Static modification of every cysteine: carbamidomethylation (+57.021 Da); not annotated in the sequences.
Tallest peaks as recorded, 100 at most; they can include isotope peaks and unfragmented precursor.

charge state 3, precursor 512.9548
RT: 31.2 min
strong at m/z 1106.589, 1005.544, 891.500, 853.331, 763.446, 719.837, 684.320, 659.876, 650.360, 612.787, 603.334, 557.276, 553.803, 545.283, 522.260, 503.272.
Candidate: AFLVTNQLKPYDK - 99%
Modified residues: none; Monoisotopic mass: 1535.8348 Da; Precursor mass error: +5.1 ppm; Observed mass: 1535.843 Da
Annotated peaks: y9(2+) (553.80), y4 (522.26), y10(2+) (603.33), y9 (1106.59), y11(2+) (659.88), y5 (650.36), y8 (1005.54), y6 (763.45), y8(2+) (503.27), y9-NH3(2+) (545.28), y7 (891.50)

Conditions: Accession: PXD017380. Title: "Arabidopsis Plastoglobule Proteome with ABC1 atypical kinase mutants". The sample comes from Arabidopsis thaliana. The sample: strain: Col-0; time: 2.5 weeks growth; medium: soil, 16 hour photoperiod. Enzyme: trypsin. The peptides were measured on Q Exactive.